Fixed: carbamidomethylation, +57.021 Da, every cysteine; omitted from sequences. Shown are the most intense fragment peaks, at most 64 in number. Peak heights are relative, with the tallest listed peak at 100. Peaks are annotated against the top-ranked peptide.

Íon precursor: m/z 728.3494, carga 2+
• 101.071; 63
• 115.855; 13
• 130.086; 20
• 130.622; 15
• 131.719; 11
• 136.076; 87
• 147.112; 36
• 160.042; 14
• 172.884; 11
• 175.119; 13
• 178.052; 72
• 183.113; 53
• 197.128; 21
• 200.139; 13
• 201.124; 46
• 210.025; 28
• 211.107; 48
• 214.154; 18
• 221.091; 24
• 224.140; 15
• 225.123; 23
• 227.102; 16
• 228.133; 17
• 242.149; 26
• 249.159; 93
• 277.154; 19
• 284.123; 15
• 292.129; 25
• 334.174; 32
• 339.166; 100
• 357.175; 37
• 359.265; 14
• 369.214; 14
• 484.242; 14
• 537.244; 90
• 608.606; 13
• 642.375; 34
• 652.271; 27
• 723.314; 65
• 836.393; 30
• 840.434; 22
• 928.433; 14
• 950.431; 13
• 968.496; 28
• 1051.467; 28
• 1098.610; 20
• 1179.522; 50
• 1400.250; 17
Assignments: 175.12 = y1; 537.24 = y5; 652.27 = y6; 723.31 = y7; 836.39 = y8; 950.43 = y9; 1051.47 = y10; 277.15 = b2; 334.17 = b3; 249.16 = a2; 292.13 = internal-YGA; 357.18 = internal-LADG; 136.08 = Imm-Y
Best hit: IYGATNLADGMSSR
Est. probability: 99%
Molecular formula: C60H98N18O22S
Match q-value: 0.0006
From protein: Immunoglobulin kappa chain variable 12-89 (Igkv12-89, A0A0G2JGW8)
Protein's organism: Mus musculus
Measured neutral mass: 1454.684 Da
Specificity: one end was not made by the enzyme
Order not shown by the fragments: I1-Y2, G10-S13

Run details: The sample was sourced from Mus musculus. Recorded for this sample: strain: C57BL/6J; material: testis; time: 8 weeks of age; extract: calmodulin immunoprecipitation eluate. Proteins were proteolysed with trypsin. The instrument in this experiment was Q Exactive HF. Processing: isotope clusters collapsed and converted to charge 1; other peaks left as measured.